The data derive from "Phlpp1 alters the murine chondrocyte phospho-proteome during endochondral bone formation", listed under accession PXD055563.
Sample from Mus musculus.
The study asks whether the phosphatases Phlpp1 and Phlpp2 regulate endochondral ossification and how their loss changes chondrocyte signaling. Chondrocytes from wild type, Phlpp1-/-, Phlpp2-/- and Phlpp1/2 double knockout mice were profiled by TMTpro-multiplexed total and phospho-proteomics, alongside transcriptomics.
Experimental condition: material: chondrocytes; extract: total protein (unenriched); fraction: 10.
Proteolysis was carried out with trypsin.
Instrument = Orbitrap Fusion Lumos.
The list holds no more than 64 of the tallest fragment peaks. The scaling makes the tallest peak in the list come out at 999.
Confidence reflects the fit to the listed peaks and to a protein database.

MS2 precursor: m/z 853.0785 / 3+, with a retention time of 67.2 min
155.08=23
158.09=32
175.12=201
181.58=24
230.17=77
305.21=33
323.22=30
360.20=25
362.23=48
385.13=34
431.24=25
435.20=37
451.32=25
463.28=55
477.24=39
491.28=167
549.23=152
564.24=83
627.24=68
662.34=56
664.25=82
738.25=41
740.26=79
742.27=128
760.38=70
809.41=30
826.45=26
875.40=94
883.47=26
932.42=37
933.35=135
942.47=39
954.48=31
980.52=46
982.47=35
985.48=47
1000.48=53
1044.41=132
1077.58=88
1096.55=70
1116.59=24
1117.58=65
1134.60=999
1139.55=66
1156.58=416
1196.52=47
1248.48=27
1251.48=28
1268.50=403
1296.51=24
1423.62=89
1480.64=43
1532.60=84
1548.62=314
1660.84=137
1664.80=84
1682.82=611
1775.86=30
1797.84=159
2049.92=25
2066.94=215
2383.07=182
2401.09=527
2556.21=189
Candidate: [+304.2071]-GEPGDDGPSGLDGPPGPQGLAGQR with a sodium ion in place of a proton (+21.982 Da) (unlocalised)
Estimated probability: 90%
Protein: Collagen alpha-1(II) chain (Col2a1, P28481)
Protein positions: 957-980
Annotated peaks: y12 (1134.60), y18 (1682.82), y22 (2066.94), y1 (175.12), b2 (491.28), y19 (1797.84), int. PSGLD[+21.9819]G (549.23), b6 (875.40), b12 (1423.62), y11 (1077.58), y18-H2O (1664.80), b5 (760.38), y12-NH3 (1117.58), a2 (463.28), b1 (362.23), y10 (980.52), b13 (1480.64), int. PPGPQ (477.24), b7 (932.42), int. PGDD (385.13), whole tag (305.21), y1-NH3 (158.09), y8 (826.45), y9 (883.47), y22-NH3 (2049.92), y4 (431.24), y3 (360.20), int. PG (155.08)